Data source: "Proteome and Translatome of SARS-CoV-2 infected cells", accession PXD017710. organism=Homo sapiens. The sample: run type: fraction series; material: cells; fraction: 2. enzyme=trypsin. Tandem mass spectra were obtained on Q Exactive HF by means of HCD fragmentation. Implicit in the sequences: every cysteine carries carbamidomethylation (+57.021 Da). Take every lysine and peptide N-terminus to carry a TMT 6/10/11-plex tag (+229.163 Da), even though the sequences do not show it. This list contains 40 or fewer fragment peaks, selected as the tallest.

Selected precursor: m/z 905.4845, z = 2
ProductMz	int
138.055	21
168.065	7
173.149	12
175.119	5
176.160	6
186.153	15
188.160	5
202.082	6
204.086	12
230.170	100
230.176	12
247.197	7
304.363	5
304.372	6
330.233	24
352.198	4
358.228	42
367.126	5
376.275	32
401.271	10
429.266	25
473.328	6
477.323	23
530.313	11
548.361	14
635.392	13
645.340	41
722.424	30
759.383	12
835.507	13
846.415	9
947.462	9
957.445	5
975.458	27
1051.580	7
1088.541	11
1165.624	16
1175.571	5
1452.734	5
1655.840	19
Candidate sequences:
- QATDNSEISSATK (0.99)
Modifications: only the fixed ones
Chemical formula: C69[13C]8H130N18[15N]2O29
Calculated monoisotopic mass: 1808.9522 Da
Precursor error: +1.3 ppm
Share of listed intensity explained: 77%
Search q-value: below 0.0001
Protein: Transcriptional regulator ATRX (ATRX, P46100)
Residues: 376-388
Precursor neutral mass: 1808.954 Da
Order taken from the database: none
Interpreted peaks: 202.082 is internal NS; 230.170 is tag ion; 330.233 is a1; 358.228 is b1; 376.275 is y1; 401.271 is a2; 429.266 is b2; 477.323 is y2; 530.313 is b3; 548.361 is y3; 635.392 is y4; 645.340 is b4; 722.424 is y5; 759.383 is b5; 835.507 is y6; 846.415 is b6; 947.462 is a7; 957.445 is b7-H2O; 975.458 is b7; 1051.580 is y8; 1088.541 is b8; 1165.624 is y9; 1175.571 is b9; 1452.734 is y12